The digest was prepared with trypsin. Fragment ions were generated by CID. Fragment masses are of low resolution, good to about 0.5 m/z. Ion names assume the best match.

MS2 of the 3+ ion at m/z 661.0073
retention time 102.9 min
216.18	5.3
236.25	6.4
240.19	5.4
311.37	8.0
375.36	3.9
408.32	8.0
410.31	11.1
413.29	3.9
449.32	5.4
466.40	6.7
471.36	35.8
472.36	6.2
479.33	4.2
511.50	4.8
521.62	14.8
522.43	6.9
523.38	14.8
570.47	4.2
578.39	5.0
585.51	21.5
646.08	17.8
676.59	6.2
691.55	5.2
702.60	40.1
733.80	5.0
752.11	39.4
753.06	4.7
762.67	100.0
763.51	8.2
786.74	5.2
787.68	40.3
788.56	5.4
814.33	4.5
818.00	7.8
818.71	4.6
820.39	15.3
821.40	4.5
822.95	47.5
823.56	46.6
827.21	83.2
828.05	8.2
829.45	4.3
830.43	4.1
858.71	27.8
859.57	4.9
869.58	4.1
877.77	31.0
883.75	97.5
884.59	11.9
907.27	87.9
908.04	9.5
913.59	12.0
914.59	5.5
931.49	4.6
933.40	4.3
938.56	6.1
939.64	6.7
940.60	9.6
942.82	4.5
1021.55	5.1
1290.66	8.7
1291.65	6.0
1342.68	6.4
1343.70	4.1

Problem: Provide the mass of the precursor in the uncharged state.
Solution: In daltons, 1980.000, from (m/z − 1.00728) × 3.

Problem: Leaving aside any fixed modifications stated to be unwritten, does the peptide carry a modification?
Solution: No modification to report.

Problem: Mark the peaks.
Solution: 471.36 y4, 236.25 y4^2, 931.49 y8, 466.40 y8^2, 1290.66 y11, 646.08 y11^2, 702.60 y12^2, 752.11 y13^2, 787.68 y14^2, 822.95 y15^2, 858.71 y16^2, 907.27 y17^2, 942.82 y18^2, 408.32 b5, 479.33 b6, 578.39 b7, 691.55 b8, 913.59 y8-H2O, 472.36 y4 isotope, 914.59 y8-H2O isotope, 1291.65 y11 isotope

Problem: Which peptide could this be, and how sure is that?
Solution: PAPAAAVIPFDTDEDPRAK, 0.99

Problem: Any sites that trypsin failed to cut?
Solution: The sequence shows 1: after R17.

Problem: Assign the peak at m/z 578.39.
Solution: m/z 578.39: b7, the first 7 residues (PAPAAAV), charge 1+.